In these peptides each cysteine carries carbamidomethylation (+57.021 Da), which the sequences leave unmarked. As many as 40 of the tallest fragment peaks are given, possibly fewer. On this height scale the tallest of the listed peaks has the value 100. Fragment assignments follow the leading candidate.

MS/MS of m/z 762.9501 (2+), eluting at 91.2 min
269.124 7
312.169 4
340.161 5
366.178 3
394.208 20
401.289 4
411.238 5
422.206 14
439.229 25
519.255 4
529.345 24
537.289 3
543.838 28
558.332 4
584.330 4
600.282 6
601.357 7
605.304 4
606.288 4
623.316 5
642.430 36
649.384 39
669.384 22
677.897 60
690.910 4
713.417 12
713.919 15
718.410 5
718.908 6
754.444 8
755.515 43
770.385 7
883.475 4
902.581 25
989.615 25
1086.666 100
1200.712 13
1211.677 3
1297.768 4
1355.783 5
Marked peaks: no assignments
Peptide call: unidentified
Observed mass: 1523.886 Da

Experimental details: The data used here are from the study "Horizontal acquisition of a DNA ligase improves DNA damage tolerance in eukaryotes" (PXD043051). The sample originates from Adineta vaga. Recorded for this sample: material: whole animal soluble protein extract. Digestion enzyme: trypsin. Instrument of acquisition: timsTOF Pro.